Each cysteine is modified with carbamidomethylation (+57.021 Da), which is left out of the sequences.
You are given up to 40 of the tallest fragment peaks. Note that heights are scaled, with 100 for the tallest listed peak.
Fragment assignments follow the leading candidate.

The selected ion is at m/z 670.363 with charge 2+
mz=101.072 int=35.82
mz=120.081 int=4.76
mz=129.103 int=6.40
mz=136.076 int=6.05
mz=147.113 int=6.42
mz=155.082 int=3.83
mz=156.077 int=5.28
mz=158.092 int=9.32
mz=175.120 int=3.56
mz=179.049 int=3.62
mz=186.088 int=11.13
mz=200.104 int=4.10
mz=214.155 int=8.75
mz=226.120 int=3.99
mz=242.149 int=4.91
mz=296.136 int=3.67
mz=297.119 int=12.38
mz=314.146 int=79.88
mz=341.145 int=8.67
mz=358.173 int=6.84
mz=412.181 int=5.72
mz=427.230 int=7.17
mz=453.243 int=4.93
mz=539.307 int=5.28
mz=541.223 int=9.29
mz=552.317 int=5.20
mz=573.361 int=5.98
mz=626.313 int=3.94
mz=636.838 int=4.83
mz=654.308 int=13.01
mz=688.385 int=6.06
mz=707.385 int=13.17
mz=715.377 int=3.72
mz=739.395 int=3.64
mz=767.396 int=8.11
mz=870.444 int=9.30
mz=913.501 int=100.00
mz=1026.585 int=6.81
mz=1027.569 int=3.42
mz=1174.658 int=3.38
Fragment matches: y1 +K (147.113), y5 (573.361), y6 +D (688.385), y8 +PQ (913.501), y9 +I (1026.585), b2 +NA (186.088), b3 +Q (314.146), b4 +I (427.230), y1-H2O (129.103), b3-H2O (296.136), b3-NH3 (297.119), a2 (158.092), int(AQ) (200.104), int(QI-CO) (214.155), int(PQ) (226.120), int(QI) (242.149), int(PQD) (341.145), int(PQDA) (412.181), int(PQDAE) (541.223), int(PQDAEL) (654.308), Q immonium (101.072)
Top hit: NAQIPQDAELLK
ID confidence: 99%
Could also be: none
Molecular formula: C58H98N16O20; Share of listed intensity explained: 77%; Backbone bonds with an ion: 6 of 11; From protein: PCI domain-containing protein (SMACR_04308, A0A8S9A2G9); Position in protein: 318-329; Protein's organism: Sordaria macrospora

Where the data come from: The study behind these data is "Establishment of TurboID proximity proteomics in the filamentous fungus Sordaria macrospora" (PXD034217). Sample organism: Sordaria macrospora. Enzyme used for proteolysis: trypsin. Instrument | Q Exactive HF. Charge deconvolution was applied to those fragments whose charge was readable.